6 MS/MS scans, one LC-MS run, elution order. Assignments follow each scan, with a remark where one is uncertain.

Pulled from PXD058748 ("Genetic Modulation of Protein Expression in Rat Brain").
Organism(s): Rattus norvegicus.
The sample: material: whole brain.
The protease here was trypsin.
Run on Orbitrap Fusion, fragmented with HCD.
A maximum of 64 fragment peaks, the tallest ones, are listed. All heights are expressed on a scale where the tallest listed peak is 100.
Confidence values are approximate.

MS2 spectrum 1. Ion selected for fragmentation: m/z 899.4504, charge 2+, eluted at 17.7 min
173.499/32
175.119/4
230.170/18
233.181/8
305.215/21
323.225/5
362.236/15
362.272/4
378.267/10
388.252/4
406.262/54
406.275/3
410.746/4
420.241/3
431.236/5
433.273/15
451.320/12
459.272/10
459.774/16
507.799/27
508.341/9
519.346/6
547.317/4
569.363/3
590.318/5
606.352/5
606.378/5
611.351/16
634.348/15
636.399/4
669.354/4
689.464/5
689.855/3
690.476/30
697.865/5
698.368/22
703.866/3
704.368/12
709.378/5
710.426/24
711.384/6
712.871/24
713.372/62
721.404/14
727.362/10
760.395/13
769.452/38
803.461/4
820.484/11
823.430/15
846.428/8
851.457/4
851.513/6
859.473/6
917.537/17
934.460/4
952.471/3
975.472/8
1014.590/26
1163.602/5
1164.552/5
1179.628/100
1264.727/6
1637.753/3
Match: (tmtpro)-QGGSPDEPDC(cam)K(tmtpro)
Probability correct: 90%
Modified residues: a TMTpro tag on the N-terminus, carbamidomethylation on C10 and a TMTpro tag on K11 | Mass error: +0.1 ppm | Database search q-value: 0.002 | Measured neutral mass: 1796.886 Da
Labelled peaks: cleaved tag = 305.215 | b1 = 433.273 | y1 = 451.320 | b3 = 547.317 | a4 = 606.352 | y2 = 611.351 | b4 = 634.348 | y4 = 823.430 | b6 = 846.428 | y5-H2O = 934.460 | y5 = 952.471 | b7 = 975.472 | y7 = 1164.552

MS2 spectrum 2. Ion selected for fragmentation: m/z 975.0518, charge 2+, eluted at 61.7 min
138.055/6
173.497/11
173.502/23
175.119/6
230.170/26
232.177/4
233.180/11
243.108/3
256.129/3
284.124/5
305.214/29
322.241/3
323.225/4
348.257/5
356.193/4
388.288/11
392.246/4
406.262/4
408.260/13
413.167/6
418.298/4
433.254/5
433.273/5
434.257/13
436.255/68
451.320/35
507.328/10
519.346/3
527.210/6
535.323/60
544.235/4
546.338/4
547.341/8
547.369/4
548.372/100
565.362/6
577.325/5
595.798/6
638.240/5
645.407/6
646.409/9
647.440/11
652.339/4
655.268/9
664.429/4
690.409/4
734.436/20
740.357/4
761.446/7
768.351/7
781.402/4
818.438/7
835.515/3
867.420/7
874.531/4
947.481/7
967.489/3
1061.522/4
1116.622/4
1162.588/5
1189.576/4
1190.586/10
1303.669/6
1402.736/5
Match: (tmtpro)-MVPGEENQLVPK(tmtpro)
Probability correct: 99%
Modified residues: a TMTpro tag on the N-terminus and a TMTpro tag on K12 | Mass error: -3.0 ppm | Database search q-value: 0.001 | Measured neutral mass: 1948.089 Da
Labelled peaks: internal NQ = 243.108 | internal PGE = 284.124 | cleaved tag = 305.214 | internal NQL = 356.193 | a1 = 408.260 | internal PGEE = 413.167 | b1 = 436.255 | y1 = 451.320 | a2 = 507.328 | internal PGEEN = 527.210 | b2 = 535.323 | y2 = 548.372 | y3 = 647.440 | internal PGEENQ = 655.268 | b5 = 818.438 | b6 = 947.481 | b7 = 1061.522 | b8 = 1189.576

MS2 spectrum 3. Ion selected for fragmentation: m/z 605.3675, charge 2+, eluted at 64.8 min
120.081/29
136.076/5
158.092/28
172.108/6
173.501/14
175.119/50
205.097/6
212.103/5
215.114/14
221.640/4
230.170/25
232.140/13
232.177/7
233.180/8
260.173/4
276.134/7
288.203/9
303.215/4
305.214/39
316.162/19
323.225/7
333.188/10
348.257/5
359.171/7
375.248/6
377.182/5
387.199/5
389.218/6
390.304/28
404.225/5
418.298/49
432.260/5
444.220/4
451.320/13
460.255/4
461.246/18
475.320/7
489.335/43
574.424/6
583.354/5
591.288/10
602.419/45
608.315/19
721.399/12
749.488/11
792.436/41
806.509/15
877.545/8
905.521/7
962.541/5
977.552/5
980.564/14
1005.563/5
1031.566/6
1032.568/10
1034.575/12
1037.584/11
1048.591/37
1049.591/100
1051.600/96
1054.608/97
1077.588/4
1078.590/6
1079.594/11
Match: (tmtpro)-IAIFGATGR
Probability correct: 99%
Modified residues: a TMTpro tag on the N-terminus | Mass error: +0.2 ppm | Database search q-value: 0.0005 | Measured neutral mass: 1208.720 Da
Labelled peaks: immonium F = 120.081 | y1-NH3 = 158.092 | y1 = 175.119 | internal FG = 205.097 | y2-NH3 = 215.114 | y2 = 232.140 | internal FGA = 276.134 | cleaved tag = 305.214 | y3-NH3 = 316.162 | y3 = 333.188 | internal FGAT = 377.182 | y4-NH3 = 387.199 | internal AIFG = 389.218 | a1 = 390.304 | y4 = 404.225 | b1 = 418.298 | y5-NH3 = 444.220 | y5 = 461.246 | b2 = 489.335 | a3 = 574.424 | y6-NH3 = 591.288 | b3 = 602.419 | y6 = 608.315 | y7 = 721.399 | b4 = 749.488 | y8 = 792.436 | b5 = 806.509 | b6 = 877.545

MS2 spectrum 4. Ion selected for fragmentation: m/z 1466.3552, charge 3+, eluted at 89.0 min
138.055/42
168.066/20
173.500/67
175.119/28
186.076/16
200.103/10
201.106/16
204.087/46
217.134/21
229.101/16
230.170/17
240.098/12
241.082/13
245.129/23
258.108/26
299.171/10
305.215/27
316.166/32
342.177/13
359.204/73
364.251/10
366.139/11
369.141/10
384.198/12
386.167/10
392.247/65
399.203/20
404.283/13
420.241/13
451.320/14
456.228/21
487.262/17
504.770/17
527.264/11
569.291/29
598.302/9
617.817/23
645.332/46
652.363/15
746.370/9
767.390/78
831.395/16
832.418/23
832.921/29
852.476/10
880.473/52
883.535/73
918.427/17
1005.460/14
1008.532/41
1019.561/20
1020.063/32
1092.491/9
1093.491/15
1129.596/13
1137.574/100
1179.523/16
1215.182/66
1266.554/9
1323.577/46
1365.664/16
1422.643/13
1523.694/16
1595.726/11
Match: (tmtpro)-M(ox)YTDIQEPMLNAAQEQFGGNPFATVGSSSSSGEGTQPSR
Probability correct: 55%
Other candidates: (tmtpro)-MYTDIQEPM(ox)LNAAQEQFGGNPFATVGSSSSSGEGTQPSR, probability 35%
Measured neutral mass: 4396.044 Da
Labelled peaks (first sequence): y1 = 175.119 | internal LNA = 299.171 | cleaved tag = 305.215 | internal PFA = 316.166 | y3-NH3 = 342.177 | y3 = 359.204 | internal QEQ = 386.167 | internal PMLN = 456.228 | y4 = 487.262 | internal PMLNA = 527.264 | internal PMLNAA = 598.302 | y6 = 645.332 | b3-CH4SO = 652.363 | b4-CH4SO = 767.390 | b4 = 831.395 | b5-CH4SO = 880.473 | y9 = 918.427 | y10 = 1005.460 | b6-CH4SO = 1008.532 | y11 = 1092.491 | b7-CH4SO = 1137.574 | y12 = 1179.523 | y13 = 1266.554 | y14 = 1323.577 | b9-CH4SO = 1365.664 | y15 = 1422.643 | y16 = 1523.694

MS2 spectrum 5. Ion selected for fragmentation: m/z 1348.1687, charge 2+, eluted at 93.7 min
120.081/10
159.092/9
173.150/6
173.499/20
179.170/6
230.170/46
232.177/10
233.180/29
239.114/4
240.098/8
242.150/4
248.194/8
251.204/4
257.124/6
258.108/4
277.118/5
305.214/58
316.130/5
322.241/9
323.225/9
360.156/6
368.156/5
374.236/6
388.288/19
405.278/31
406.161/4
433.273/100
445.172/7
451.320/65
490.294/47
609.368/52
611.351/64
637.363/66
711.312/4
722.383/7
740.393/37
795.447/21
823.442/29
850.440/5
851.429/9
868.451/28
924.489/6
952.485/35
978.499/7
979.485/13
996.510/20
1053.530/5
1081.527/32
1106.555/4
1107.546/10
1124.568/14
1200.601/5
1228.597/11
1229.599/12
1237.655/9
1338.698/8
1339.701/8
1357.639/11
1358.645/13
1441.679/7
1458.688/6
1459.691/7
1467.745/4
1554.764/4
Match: (tmtpro)-QGFWEEFETLQQQEC(cam)K(tmtpro)
Probability correct: 99%
Modified residues: a TMTpro tag on the N-terminus, carbamidomethylation on C15 and a TMTpro tag on K16 | Mass error: -0.6 ppm | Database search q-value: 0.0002 | Measured neutral mass: 2694.323 Da
Labelled peaks: immonium F = 120.081 | immonium W = 159.092 | internal QE-H2O = 240.098 | internal LQ = 242.150 | internal QQ = 257.124 | internal QE = 258.108 | internal EF = 277.118 | cleaved tag = 305.214 | internal WE = 316.130 | a1 = 405.278 | internal EEF = 406.161 | b1 = 433.273 | internal WEE = 445.172 | y1 = 451.320 | b2 = 490.294 | a3 = 609.368 | y2 = 611.351 | b3 = 637.363 | y3-H2O = 722.383 | y3 = 740.393 | a4 = 795.447 | b4 = 823.442 | y4-H2O = 850.440 | y4-NH3 = 851.429 | y4 = 868.451 | a5 = 924.489 | b5 = 952.485 | y5-H2O = 978.499 | y5-NH3 = 979.485 | y5 = 996.510 | a6 = 1053.530 | b6 = 1081.527 | y6-H2O = 1106.555 | y6-NH3 = 1107.546 | y6 = 1124.568 | a7 = 1200.601 | b7 = 1228.597 | b7 13C = 1229.599 | y7 = 1237.655 | y8 = 1338.698 | y8 13C = 1339.701 | b8 = 1357.639 | b8 13C = 1358.645 | b9 = 1458.688 | b9 13C = 1459.691 | y9 = 1467.745

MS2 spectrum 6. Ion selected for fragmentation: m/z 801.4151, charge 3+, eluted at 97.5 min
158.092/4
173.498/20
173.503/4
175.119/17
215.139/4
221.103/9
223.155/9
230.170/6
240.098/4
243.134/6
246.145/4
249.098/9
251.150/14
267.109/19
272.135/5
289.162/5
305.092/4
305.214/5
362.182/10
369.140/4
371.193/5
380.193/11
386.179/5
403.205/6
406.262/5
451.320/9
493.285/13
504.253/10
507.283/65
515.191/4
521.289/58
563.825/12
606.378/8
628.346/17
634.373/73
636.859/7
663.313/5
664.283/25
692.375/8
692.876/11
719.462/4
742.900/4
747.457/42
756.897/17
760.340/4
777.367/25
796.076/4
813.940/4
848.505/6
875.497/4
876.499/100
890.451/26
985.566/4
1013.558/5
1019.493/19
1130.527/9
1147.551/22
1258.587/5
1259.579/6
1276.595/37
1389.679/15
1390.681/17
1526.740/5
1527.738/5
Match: (tmtpro)-TDIIEHLEQELLC(cam)TNNR
Probability correct: 99%
Modified residues: a TMTpro tag on the N-terminus and carbamidomethylation on C13 | Mass error: +0.1 ppm | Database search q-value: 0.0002 | Measured neutral mass: 2401.223 Da
Labelled peaks: y1-NH3 = 158.092 | y1 = 175.119 | internal IE-CO = 215.139 | internal HL-CO = 223.155 | internal IE = 243.134 | internal EH-H2O = 249.098 | internal HL = 251.150 | internal EH = 267.109 | y2-NH3 = 272.135 | y2 = 289.162 | cleaved tag = 305.214 | internal IEH-H2O = 362.182 | internal LEQ = 371.193 | internal IEH = 380.193 | y3-NH3 = 386.179 | y3 = 403.205 | b1 = 406.262 | y4 = 504.253 | b6^2 = 507.283 | b2 = 521.289 | b7^2 = 563.825 | a3 = 606.378 | b8^2 = 628.346 | b3 = 634.373 | y5 = 664.283 | b9^2 = 692.375 | b9^2 13C = 692.876 | a4 = 719.462 | b4 = 747.457 | b10^2 = 756.897 | y6-NH3 = 760.340 | y6 = 777.367 | a5 = 848.505 | b5 = 876.499 | y7 = 890.451 | a6 = 985.566 | b6 = 1013.558 | y8 = 1019.493 | y9-NH3 = 1130.527 | y9 = 1147.551 | y10-H2O = 1258.587 | y10-NH3 = 1259.579 | y10 = 1276.595 | y11 = 1389.679 | y11 13C = 1390.681 | y12 = 1526.740 | y12 13C = 1527.738